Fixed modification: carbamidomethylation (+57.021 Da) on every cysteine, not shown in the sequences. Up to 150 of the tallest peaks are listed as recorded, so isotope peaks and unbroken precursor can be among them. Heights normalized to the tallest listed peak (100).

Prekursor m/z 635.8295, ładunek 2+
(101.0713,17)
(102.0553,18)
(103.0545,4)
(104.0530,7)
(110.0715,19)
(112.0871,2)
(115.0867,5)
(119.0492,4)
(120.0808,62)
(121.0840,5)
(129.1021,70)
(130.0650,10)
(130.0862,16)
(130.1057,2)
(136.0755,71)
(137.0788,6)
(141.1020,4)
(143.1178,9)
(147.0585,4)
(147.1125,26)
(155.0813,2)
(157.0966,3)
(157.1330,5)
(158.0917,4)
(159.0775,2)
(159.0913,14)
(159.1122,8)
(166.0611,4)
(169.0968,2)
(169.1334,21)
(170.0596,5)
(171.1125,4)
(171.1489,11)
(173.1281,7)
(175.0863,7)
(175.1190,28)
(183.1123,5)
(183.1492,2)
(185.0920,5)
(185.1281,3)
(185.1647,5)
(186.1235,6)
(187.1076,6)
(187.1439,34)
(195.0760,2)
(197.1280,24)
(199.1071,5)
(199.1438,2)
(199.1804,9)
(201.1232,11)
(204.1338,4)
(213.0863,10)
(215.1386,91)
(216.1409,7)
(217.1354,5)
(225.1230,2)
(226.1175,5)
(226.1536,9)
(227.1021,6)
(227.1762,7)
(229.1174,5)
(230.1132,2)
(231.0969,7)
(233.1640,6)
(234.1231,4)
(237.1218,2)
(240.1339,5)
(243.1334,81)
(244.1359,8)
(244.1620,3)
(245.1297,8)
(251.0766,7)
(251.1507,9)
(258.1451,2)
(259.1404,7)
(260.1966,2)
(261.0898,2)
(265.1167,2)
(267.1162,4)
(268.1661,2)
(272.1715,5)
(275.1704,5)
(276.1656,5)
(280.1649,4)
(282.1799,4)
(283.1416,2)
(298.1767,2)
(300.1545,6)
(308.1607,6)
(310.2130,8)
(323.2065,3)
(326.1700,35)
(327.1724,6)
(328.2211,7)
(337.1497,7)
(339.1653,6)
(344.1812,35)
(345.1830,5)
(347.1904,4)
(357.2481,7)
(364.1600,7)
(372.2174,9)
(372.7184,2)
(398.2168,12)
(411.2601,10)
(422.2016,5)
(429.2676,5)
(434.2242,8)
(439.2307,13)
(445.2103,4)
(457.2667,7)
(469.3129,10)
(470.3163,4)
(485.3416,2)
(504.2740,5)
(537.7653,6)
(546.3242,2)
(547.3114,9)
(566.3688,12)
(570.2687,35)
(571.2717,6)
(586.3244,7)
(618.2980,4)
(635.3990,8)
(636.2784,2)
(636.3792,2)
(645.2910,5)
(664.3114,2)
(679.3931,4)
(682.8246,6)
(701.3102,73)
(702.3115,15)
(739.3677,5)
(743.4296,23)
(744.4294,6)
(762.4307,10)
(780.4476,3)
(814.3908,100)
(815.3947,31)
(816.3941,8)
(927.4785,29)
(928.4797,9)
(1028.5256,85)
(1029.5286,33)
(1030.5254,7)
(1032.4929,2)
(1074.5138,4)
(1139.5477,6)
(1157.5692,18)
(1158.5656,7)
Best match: IETILMMYTR
Assignment confidence: 0.99
PTMs: none
Chemical formula: C56H95N13O16S2
Monoisotopic mass: 1269.6461 Da
Intensity explained: 55%
Bonds covered: 9 of 9
Source protein: Lipase member I (LIPI, Q6XZB0)
Protein's organism: Homo sapiens
Order taken from the database: none
Ions assigned: 102.0553 [immonium E], 104.0530 [immonium M], 112.0871 [immonium R-NH3], 136.0755 [immonium Y], 137.0788 [immonium Y isotope], 158.0917 [y1-NH3], 175.1190 [y1], 199.1804 [int(IL-CO)], 213.0863 [int(ET-H2O)], 215.1386 [a2], 216.1409 [a2 isotope], 217.1354 [int(LM-CO)], 225.1230 [b2-H2O], 227.1762 [int(IL)], 231.0969 [int(ET)], 237.1218 [int(YT-CO)], 243.1334 [b2], 244.1359 [b2 isotope], 245.1297 [int(LM)], 259.1404 [y2-NH3], 265.1167 [int(YT)], 276.1656 [y2], 310.2130 [int(TIL-H2O)], 326.1700 [b3-H2O], 327.1724 [b3-H2O isotope], 328.2211 [int(TIL)], 344.1812 [b3], 345.1830 [b3 isotope], 422.2016 [y3-NH3], 429.2676 [a4], 439.2307 [y3], 457.2667 [b4], 570.2687 [y4], 571.2717 [y4 isotope], 701.3102 [y5], 702.3115 [y5 isotope], 814.3908 [y6], 815.3947 [y6 isotope], 816.3941 [y6 2nd isotope], 927.4785 [y7], 928.4797 [y7 isotope], 1028.5256 [y8], 1029.5286 [y8 isotope], 1030.5254 [y8 2nd isotope], 1139.5477 [y9-H2O], 1157.5692 [y9], 1158.5656 [y9 isotope]

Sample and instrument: The sample derives from Homo sapiens. Recorded for this sample: material: ejaculated spermatozoa. Digestion enzyme: trypsin. The spectra were recorded with HCD fragmentation.